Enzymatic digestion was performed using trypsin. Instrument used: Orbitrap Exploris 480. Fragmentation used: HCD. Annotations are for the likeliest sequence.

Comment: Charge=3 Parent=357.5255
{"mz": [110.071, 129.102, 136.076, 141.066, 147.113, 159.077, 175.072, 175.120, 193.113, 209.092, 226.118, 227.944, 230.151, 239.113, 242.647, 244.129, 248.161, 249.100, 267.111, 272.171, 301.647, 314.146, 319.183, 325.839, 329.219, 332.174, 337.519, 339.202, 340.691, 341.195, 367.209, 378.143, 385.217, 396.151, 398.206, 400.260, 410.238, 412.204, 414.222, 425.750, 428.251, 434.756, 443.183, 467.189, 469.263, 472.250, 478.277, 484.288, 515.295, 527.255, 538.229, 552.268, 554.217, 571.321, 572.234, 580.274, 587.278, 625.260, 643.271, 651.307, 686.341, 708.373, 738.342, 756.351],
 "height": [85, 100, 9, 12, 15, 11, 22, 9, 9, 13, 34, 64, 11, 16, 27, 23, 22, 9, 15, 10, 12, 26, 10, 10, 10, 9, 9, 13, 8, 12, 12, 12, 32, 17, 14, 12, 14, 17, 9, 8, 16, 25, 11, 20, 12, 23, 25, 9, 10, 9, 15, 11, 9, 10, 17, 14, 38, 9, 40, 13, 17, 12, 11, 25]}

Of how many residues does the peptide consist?
The peptide is 9 residues long.

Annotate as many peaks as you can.
147.11 y1 +K, 248.16 y2 +T, 385.22 y3 +H, 193.11 y3++, 484.29 y4 +V, 242.65 y4++, 434.76 y7++ +IRD, 478.28 y8++ +S, 319.18 y8+++, 472.25 b4, 587.28 b5 +D, 686.34 b6 +V, 412.20 b7++ +H, 129.10 y1-H2O, 230.15 y2-H2O, 367.21 y3-H2O, 425.75 y7-H2O++, 469.26 y8-H2O++, 175.07 a2, 110.07 imm(H)

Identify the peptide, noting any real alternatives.
DSIRDVHTK (0.99)